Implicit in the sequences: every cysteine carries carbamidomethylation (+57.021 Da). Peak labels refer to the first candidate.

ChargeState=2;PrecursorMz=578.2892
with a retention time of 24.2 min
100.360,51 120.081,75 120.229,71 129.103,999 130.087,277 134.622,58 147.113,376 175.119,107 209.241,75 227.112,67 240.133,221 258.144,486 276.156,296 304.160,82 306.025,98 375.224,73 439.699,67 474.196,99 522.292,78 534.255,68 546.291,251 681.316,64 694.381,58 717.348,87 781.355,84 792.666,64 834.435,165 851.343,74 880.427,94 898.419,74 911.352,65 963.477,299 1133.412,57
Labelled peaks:
120.08 immonium F
129.10 y1-H2O
130.09 y1-NH3
147.11 y1
240.13 b2-H2O
258.14 b2
276.16 y2
375.22 y3
522.29 y4
546.29 precursor-CH4SO++
694.38 y6
781.36 b7
834.44 y8-CH4SO
880.43 b8
963.48 y9-CH4SO
Rank 1: KEGM[Oxidation]TAFVEK - 99%
Mods: oxidation on M4; Molecular formula: C50H82N12O17S; Monoisotopic mass: 1154.5642 Da; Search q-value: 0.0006; Protein match: Enoyl-CoA hydratase, mitochondrial (ECHS1, P30084); Location: 273-282; Organism: Homo sapiens; Neutral mass: 1154.564 Da

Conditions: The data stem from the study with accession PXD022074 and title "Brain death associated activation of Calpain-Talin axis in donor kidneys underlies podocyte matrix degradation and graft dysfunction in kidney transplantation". Sample source (organism): Homo sapiens. The sample: run type: fraction series; material: kidney cortex biopsy, pooled; fraction: gel slice 18. Protease used: trypsin. Acquisition was done on Q Exactive HF.